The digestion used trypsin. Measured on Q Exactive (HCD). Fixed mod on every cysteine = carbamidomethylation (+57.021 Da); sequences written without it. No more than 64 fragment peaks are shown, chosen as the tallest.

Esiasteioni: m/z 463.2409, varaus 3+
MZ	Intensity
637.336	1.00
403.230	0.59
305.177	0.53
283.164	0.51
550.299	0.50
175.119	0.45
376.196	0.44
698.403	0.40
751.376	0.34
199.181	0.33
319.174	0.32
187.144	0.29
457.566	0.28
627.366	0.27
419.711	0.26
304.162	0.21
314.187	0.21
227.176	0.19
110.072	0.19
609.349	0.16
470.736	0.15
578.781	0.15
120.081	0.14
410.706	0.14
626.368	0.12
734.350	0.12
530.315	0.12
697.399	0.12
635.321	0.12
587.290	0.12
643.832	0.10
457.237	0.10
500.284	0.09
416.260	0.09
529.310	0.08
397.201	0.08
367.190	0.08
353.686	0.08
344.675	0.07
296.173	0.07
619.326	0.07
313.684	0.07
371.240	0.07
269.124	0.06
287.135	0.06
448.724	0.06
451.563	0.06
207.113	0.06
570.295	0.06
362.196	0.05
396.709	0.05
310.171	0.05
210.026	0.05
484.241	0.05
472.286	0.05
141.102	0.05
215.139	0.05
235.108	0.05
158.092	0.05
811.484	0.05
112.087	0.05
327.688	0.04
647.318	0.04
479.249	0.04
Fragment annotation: b5 = 637.336 | y3 = 403.230 | y4 = 550.299 | y1 = 175.119 | b6(2+) = 376.196 | b6 = 751.376 | b5(2+) = 319.174 | a2 = 187.144 | precursor-17(3+) = 457.566 | b7(2+) = 419.711 | y2 = 304.162 | immonium H = 110.072 | a5 = 609.349 | y9-17(2+) = 578.781 | immonium F = 120.081 | b7-18(2+) = 410.706 | b6-17 = 734.350 | y10-17(2+) = 635.321 | y9(2+) = 587.290 | y10(2+) = 643.832 | precursor-18(3+) = 457.237 | b4 = 500.284 | b6-18(2+) = 367.190 | b5-18 = 619.326 | b3 = 371.240 | y2-17 = 287.135 | int SF-28 = 207.113 | b5-18(2+) = 310.171 | b8-18(2+) = 484.241 | a4 = 472.286 | b2 = 215.139 | int SF = 235.108 | y1-17 = 158.092 | immonium R-17 = 112.087
Peptide candidates:
1) TLREHNSFVER: very high
Mods: none
Precursor error: +0.3 ppm
Share of listed intensity explained: 62%
Cleavages seen: 10 of 10
Protein: Protein-arginine deiminase type-4 (PADI4, Q9UM07)
Residues whose order the peaks leave open: none